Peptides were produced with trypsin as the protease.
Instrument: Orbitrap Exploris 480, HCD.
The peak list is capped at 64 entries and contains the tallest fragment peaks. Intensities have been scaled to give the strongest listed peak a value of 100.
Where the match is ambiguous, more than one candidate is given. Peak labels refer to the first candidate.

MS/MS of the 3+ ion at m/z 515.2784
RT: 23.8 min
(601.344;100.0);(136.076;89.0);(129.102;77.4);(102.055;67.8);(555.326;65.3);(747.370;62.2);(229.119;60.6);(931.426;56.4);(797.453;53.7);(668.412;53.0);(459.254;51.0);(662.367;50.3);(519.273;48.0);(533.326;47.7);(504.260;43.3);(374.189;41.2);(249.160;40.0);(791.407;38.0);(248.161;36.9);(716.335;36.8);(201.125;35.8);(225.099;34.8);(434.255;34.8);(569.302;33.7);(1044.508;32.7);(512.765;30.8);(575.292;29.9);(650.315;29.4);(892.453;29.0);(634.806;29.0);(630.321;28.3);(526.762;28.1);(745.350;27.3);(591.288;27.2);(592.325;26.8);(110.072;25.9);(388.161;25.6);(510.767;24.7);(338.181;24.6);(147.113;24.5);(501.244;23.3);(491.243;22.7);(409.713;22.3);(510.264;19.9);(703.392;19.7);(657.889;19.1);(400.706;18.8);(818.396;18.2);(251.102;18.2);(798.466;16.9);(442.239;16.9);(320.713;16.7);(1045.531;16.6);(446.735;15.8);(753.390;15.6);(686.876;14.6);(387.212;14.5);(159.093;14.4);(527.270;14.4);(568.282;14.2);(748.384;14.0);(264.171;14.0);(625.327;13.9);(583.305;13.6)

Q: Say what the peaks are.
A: 147.113 (y1), 248.161 (y2), 519.273 (y5), 650.315 (y6), 747.370 (y7), 374.189 (y7 2+), 442.239 (b4), 555.326 (b5), 668.412 (b6), 797.453 (b7), 129.102 (y1-H2O), 592.325 (y11-H2O 2+), 102.055 (imm. E)

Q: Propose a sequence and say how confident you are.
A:
  ADRVLIEPMAAETK	99%

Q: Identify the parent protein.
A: Co-chaperonin GroES (groES, F0RCC4, Cellulophaga lytica), residues 10 to 23.

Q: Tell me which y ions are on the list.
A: y1, y2, y5, y6 and y7.

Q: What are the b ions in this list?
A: b4, b5, b6 and b7.